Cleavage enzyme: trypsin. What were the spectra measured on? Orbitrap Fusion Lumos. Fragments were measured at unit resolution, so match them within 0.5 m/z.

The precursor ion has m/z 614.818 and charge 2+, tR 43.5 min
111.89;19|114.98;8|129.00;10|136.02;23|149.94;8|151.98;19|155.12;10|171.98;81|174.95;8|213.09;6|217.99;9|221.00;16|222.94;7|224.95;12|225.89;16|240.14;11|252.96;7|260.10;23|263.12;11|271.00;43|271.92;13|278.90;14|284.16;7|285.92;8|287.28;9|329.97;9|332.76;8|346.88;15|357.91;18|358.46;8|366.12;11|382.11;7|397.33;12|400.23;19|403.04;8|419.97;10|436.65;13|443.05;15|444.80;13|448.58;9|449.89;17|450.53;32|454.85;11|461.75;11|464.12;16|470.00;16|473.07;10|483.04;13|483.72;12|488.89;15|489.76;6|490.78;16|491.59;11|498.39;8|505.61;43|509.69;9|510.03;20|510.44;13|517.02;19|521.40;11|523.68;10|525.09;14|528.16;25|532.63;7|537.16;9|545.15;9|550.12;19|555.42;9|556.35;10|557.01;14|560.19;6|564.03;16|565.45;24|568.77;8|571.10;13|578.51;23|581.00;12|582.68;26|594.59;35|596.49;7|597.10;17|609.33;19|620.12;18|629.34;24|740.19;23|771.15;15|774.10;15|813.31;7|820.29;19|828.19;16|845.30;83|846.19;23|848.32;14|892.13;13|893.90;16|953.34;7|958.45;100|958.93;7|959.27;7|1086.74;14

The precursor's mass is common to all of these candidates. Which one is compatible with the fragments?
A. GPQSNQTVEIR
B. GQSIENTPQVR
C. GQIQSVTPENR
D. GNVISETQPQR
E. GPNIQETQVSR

Candidate D. b and y ions matched to peaks: 3 for A, 3 for B, 2 for C, 8 for D and 6 for E.

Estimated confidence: firm
Interpreted peaks:
mz,ion
171.98,b_2+
174.95,y_1+
252.96,b_3-H2O+
271.00,b_3+
366.12,b_4-H2O+
382.11,y_3-H2O+
400.23,y_3+
528.16,y_4+
629.34,y_5+
845.30,y_7+
846.19,y_7+ 13C
958.45,y_8+